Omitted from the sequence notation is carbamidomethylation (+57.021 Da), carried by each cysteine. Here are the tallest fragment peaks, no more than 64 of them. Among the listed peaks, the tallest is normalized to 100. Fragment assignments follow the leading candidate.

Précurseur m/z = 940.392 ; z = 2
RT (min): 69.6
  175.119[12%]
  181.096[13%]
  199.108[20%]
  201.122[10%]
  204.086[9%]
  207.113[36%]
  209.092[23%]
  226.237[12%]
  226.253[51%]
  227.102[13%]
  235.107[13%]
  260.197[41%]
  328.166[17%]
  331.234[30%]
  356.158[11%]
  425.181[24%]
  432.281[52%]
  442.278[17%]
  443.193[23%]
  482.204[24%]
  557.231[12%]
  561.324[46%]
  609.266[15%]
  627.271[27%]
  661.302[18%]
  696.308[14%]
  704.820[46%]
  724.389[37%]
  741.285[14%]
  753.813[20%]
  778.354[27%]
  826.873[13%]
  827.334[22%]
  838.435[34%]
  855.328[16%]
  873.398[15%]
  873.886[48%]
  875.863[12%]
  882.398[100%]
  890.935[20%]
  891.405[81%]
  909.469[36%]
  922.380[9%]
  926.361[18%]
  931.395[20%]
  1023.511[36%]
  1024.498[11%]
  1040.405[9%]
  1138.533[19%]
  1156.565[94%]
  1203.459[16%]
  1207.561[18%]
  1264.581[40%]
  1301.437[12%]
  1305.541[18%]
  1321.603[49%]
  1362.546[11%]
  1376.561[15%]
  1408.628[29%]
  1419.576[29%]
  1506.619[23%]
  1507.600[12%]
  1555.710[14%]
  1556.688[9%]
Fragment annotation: 260.197 is y2 | 331.234 is y3 | 432.281 is y4 | 561.324 is y5 | 724.389 is y6 | 838.435 is y7 | 909.469 is y8 | 1023.511 is y9 | 1138.533 is y10 | 1305.541 is y11 | 1362.546 is y12 | 1419.576 is y13 | 1506.619 is y14 | 753.813 is y14²⁺ | 827.334 is y15²⁺ | 875.863 is y16²⁺ | 227.102 is b2 | 1207.561 is y11-H3PO4 | 1264.581 is y12-H3PO4 | 1321.603 is y13-H3PO4 | 661.302 is y13-H3PO4²⁺ | 1408.628 is y14-H3PO4 | 704.820 is y14-H3PO4²⁺ | 1555.710 is y15-H3PO4 | 778.354 is y15-H3PO4²⁺ | 826.873 is y16-H3PO4²⁺ | 209.092 is b2-H2O | 356.158 is b3-H2O | 443.193 is b4-H2O | 557.231 is b6-H2O | 1301.437 is b12-H2O | 199.108 is a2 | 891.405 is parent-H3PO4²⁺ | 931.395 is parent-H2O²⁺ | 207.113 is internal FS-CO | 235.107 is internal FS
Assignment: EPFSGGS[Phospho]DNANYETALK
Confidence in the match: 0.99
Chemical formula: C77H115N20O33P
Theoretical neutral mass: 1878.7673 Da
Cleavages seen: 15 of 16
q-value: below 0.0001
Taxon: Arabidopsis thaliana

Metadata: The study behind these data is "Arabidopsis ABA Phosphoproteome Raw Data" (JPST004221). Taxonomy: Arabidopsis thaliana. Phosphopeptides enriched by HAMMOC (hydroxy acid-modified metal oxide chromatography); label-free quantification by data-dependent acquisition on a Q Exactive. Enzyme: trypsin. Measured on Q Exactive (HCD).